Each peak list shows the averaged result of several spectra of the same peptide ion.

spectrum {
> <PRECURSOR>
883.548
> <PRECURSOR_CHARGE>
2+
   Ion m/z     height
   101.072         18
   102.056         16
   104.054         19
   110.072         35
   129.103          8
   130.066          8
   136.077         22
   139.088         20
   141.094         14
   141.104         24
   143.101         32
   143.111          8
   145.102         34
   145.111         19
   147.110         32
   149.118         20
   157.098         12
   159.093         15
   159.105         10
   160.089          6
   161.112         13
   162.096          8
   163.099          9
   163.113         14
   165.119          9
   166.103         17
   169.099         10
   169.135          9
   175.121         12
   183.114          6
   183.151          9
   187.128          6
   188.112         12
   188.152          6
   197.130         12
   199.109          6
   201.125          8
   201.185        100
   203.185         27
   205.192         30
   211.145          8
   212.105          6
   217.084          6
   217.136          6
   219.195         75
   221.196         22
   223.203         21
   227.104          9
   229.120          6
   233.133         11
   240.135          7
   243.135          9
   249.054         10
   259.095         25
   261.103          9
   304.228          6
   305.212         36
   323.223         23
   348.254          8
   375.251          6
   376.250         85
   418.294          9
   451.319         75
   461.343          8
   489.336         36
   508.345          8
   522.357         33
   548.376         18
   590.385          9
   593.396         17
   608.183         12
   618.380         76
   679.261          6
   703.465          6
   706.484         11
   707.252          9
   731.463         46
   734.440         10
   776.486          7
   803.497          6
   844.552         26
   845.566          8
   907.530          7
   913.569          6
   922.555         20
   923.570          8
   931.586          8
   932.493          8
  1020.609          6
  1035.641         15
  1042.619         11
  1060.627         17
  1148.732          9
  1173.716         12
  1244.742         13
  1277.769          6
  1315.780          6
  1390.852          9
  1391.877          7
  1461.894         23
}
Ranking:
- [iTRAQ8plex]-ALEIISELAAK[iTRAQ8plex] (confidence 0.99)
Formula: C66[13C]14H140N18[15N]2O23 | Monoisotopic mass: 1765.0811 Da | Share of listed intensity explained: 38% | Cleavages seen: 10 of 10 | Species: Escherichia coli
Marked peaks: {"376.250": "b1", "618.380": "b3", "451.319": "y1", "731.463": "b4", "305.212": "tag ion", "489.336": "b2", "522.357": "y2", "844.552": "b5", "922.555": "y6", "1060.627": "b7", "593.396": "y3", "102.056": "imm. E", "1035.641": "y7", "1244.742": "b9", "1173.716": "b8", "706.484": "y4", "1042.619": "b7-H2O", "590.385": "a3", "1390.852": "y10", "1148.732": "y8", "845.566": "b5 isotope", "931.586": "b6", "923.570": "y6 isotope", "461.343": "a2", "348.254": "a1", "1391.877": "y10 isotope", "1315.780": "b10", "1277.769": "y9", "703.465": "a4", "913.569": "b6-H2O"}

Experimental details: Species: Escherichia coli. Method used for fragmentation: HCD.